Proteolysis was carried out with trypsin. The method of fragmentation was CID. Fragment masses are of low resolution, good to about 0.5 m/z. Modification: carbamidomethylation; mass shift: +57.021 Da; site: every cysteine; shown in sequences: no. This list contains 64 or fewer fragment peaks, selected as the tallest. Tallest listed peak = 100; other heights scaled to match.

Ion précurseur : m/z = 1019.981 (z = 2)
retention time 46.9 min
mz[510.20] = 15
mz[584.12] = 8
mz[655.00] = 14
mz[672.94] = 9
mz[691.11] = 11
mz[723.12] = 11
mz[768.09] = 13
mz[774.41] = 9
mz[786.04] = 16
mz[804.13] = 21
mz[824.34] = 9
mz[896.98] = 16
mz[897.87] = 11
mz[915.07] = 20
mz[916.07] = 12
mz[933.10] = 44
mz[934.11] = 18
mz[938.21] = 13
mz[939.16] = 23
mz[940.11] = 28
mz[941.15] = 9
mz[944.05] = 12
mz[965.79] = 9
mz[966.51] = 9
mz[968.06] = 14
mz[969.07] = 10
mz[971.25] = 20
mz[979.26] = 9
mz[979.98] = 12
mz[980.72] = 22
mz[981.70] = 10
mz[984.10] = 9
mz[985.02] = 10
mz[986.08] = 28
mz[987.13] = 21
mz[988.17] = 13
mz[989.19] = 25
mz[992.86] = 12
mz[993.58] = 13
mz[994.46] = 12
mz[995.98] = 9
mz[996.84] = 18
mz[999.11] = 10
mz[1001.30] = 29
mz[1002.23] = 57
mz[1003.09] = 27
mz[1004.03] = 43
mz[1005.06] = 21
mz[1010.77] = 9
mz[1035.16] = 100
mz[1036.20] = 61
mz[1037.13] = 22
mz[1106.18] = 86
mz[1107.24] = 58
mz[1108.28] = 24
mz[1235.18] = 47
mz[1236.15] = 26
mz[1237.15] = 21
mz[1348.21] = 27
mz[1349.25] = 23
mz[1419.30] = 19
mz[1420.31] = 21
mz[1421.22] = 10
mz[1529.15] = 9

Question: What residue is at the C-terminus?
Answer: Lysine, symbol K.

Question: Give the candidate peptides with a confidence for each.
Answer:
1) SDSTTGAALEAPNTGGVSEFK - 99%

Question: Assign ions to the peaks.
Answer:
672.94,b8-H2O
691.11,b8
723.12,y7
786.04,b9-H2O
804.13,b9
915.07,b10-H2O
916.07,b10-H2O M+1
933.10,b10
934.11,b10 M+1
938.21,y9
986.08,b11-H2O
987.13,b11-H2O M+1
1004.03,b11
1005.06,b11 M+1
1010.77,precursor-H2O(2+)
1035.16,y10
1036.20,y10 M+1
1106.18,y11
1107.24,y11 M+1
1235.18,y12
1236.15,y12 M+1
1348.21,y13
1349.25,y13 M+1
1419.30,y14

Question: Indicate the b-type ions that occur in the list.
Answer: b8, b9, b10 and b11.

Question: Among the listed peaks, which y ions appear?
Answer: y7, y9, y10, y11, y12, y13 and y14.

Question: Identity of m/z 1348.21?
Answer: The peak at m/z 1348.21 is the ion y13, which here means the last 13 residues (LEAPNTGGVSEFK), charge 1+.